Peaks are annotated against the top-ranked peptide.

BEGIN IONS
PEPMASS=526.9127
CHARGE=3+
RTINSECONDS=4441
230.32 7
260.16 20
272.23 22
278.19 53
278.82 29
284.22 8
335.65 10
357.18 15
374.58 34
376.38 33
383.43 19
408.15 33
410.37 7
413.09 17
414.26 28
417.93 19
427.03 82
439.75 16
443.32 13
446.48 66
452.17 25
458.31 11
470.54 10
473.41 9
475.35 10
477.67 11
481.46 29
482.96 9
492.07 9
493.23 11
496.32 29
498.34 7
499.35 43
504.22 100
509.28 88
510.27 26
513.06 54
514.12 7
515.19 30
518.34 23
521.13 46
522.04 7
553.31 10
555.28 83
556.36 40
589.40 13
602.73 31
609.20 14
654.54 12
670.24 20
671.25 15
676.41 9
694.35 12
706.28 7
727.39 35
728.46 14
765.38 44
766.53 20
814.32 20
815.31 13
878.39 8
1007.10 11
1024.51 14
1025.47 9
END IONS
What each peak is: {"555.28": "y4", "427.03": "b6++", "446.48": "b7-H2O++", "513.06": "b8++", "278.19": "y4++", "521.13": "precursor-H2O+++", "765.38": "b5", "556.36": "y4 M+1", "727.39": "y6", "408.15": "y7++", "272.23": "y2", "814.32": "y7", "766.53": "b5 M+1", "670.24": "y5", "417.93": "b6-H2O++", "728.46": "y6 M+1", "1024.51": "b8", "815.31": "y7 M+1", "443.32": "y8++", "654.54": "b10++", "694.35": "b4", "458.31": "y3 or b2", "335.65": "y5++", "1025.47": "b8 M+1", "676.41": "b4-H2O"}
Proposed sequence: (tmt)-LDC(mmts)SASGDPWPR
Conf.: very strong, 99%
Not ruled out: none in contention
Mods: a TMT 6/10/11-plex tag on the N-terminus and methylthio (MMTS) blocking on C3
Elemental formula: C64[13C]4H104N17[15N]O21S2
Error: -0.4 ppm
Backbone bonds with an ion: 6 of 11
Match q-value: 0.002
Observed mass: 1577.716 Da
Order not shown by the fragments: L1-S4, P9-W10, P11-R12

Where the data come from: Species of origin: Homo sapiens. The proteins had been digested by trypsin. Run on Orbitrap Fusion Lumos, fragmented with CID. Fragment m/z values are accurate only to about 0.5.